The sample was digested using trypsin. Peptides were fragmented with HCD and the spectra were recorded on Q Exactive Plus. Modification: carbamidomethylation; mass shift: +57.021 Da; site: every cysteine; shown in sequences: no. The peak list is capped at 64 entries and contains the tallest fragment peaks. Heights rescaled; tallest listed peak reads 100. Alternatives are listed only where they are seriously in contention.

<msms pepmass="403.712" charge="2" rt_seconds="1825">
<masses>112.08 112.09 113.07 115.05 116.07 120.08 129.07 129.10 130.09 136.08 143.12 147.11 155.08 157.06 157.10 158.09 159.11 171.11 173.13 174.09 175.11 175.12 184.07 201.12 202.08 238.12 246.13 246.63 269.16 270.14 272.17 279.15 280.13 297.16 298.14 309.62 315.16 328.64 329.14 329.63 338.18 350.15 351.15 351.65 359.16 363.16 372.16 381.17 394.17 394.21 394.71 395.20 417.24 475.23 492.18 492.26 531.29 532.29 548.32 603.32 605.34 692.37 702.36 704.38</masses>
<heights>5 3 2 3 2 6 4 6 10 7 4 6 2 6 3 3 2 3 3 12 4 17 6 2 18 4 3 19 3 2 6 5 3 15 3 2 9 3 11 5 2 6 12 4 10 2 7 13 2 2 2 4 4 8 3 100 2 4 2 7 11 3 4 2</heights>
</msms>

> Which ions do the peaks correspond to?
112.09 = immonium R-NH3, 136.08 = immonium Y, 155.08 = int(PG), 158.09 = y1-NH3, 173.13 = int(SI-CO), 174.09 = a2, 175.12 = y1, 184.07 = b2-H2O, 201.12 = int(SI), 202.08 = b2, 238.12 = y4-NH3++, 246.63 = y4++, 297.16 = b3-H2O, 298.14 = b3-NH3, 315.16 = b3, 338.18 = y2, 394.71 = parent-H2O++, 395.20 = y3, 475.23 = y4-NH3, 492.26 = y4, 605.34 = y5, 692.37 = y6

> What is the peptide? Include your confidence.
* NSIPGYR, probability 0.99

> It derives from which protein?
Nucleoside phosphorylase domain-containing protein (MARPO_0026s0093, A0A2R6XAS6), residues 133 to 139.

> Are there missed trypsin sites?
No missed cleavages.